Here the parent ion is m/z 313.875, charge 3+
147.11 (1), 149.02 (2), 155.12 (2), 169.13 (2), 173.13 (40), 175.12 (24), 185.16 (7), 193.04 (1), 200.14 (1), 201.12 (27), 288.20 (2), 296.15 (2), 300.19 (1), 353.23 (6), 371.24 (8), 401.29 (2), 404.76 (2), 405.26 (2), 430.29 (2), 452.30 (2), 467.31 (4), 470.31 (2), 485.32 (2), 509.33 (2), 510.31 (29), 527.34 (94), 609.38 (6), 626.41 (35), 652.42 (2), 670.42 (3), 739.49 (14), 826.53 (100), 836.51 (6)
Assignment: LSIVPVRR
Chance of being right: 99%
Elemental formula: C42H78N14O10
Monoisotopic mass: 938.6025 Da
Order not fixed by the main ion series: V6-R7
Assignments:
mz,ion
173.13,a2+
175.12,y1+
201.12,b2+
300.19,int SIV
353.23,int PVR
404.76,y7-H2O++
405.26,y7-H2O++ isotope
430.29,y3+
452.30,int VPVR
470.31,prec++
509.33,y4-H2O+
510.31,y4-NH3+
527.34,y4+
609.38,y5-NH3+
626.41,y5+
739.49,y6+
826.53,y7+

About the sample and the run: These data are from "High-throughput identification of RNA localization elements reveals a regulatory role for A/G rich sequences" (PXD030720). Organism of origin: Mus musculus. Recorded for this sample: material: RNA pull-down eluate from differentiated neuronal cell lysate; extract: desthiobiotinylated RNA affinity purification. Proteins were proteolysed with trypsin. For these measurements the instrument was Q Exactive HF. Fragment peaks have been charge-reduced to 1+ wherever their charge could be determined.